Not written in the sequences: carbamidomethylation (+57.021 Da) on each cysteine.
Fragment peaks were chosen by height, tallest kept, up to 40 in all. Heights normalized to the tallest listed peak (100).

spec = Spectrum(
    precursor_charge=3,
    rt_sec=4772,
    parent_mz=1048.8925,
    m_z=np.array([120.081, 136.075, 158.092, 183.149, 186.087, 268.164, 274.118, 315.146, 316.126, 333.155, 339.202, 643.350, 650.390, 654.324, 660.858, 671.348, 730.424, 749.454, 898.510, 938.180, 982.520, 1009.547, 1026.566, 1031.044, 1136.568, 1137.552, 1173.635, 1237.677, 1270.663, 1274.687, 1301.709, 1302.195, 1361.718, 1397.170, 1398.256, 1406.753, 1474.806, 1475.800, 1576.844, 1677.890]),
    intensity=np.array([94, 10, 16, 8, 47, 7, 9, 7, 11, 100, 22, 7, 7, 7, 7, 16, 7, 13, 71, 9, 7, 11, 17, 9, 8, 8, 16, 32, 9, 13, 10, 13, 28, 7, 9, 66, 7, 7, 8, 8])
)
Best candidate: NAFPLGAPTLVTSQATTLSTFQPANKLNKN - 0.90
Molecular formula: C140H226N38O44 | Calculated mass: 3143.6615 Da | Precursor mass error: -1.9 ppm | Matched intensity: 83% | Backbone bonds with an ion: 12 of 29 | Protein match: Ankyrin repeat and KH domain-containing protein 1 (ANKHD1, Q8IWZ3) | Taxon: Homo sapiens | Precursor neutral mass: 3143.656 Da
Labelled peaks: y6 (730.42) | y8 (898.51) | y9 (1026.57) | y10 (1173.64) | y11 (1274.69) | y12 (1361.72) | y13 (1474.81) | y23²⁺ (1237.68) | y25²⁺ (1301.71) | y27²⁺ (1406.75) | y27³⁺ (938.18) | b2 (186.09) | b3 (333.16) | b7 (671.35) | b10 (982.52) | y9-NH3 (1009.55) | y27-NH3²⁺ (1398.26) | b3-H2O (315.15) | b3-NH3 (316.13) | b7-NH3 (654.32) | a2 (158.09) | internal PLG (268.16) | internal PLGA (339.20) | imm. F (120.08) | y13+i (1475.80)

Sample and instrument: Sample origin: Homo sapiens. The sample: extract: K-GG peptide immunoprecipitation; dose: 10 mg protein input. Dissociation method: HCD.